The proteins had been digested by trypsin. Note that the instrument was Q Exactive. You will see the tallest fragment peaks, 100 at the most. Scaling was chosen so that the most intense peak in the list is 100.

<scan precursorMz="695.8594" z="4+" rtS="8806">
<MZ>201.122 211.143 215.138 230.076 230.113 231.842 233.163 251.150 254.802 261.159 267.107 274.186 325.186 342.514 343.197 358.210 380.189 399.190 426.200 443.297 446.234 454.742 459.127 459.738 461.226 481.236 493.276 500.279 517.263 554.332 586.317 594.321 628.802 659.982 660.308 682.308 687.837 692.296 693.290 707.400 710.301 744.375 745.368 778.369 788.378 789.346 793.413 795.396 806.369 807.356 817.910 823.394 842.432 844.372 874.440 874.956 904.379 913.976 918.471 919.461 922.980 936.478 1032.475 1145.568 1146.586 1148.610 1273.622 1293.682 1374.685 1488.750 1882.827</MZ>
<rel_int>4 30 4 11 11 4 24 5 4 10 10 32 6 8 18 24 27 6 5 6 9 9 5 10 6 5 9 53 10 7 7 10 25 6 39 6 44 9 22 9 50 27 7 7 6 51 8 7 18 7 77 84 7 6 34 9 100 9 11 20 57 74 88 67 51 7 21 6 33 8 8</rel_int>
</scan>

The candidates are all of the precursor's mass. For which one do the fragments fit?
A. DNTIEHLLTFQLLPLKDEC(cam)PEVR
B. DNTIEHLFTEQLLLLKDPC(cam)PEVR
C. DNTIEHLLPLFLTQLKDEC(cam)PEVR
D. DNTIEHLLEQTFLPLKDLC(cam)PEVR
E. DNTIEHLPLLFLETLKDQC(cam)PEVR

Choice C (DNTIEHLLPLFLTQLKDEC(cam)PEVR).

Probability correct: 0.99
Assigned peaks: 211.14 -> int. LP; 215.14 -> int. TI; 230.08 -> b2; 230.11 -> int. TQ; 233.16 -> int. LF-CO; 251.15 -> int. HL; 261.16 -> int. LF; 267.11 -> int. EH; 274.19 -> y2; 325.19 -> int. LTQ-H2O; 343.20 -> int. LTQ; 358.21 -> int. PLF; 380.19 -> int. IEH; 426.20 -> b4-H2O; 459.74 -> b8-H2O^2+; 481.24 -> int. TIEH; 493.28 -> int. IEHL; 500.28 -> y4; 517.26 -> b9^2+; 628.80 -> y10-NH3^2+; 660.31 -> y5; 682.31 -> a6; 687.84 -> y11^2+; 692.30 -> b6-H2O; 693.29 -> b6-NH3; 710.30 -> b6; 744.38 -> y12^2+; 789.35 -> y6; 793.41 -> b20^3+; 795.40 -> a7; 806.37 -> b7-NH3; 817.91 -> y13^2+; 823.39 -> b7; 874.44 -> y14^2+; 904.38 -> y7; 913.98 -> y15-H2O^2+; 918.47 -> b8-H2O; 919.46 -> b8-NH3; 922.98 -> y15^2+; 936.48 -> b8; 1032.48 -> y8; 1145.57 -> y9; 1273.62 -> y10; 1293.68 -> b11; 1374.69 -> y11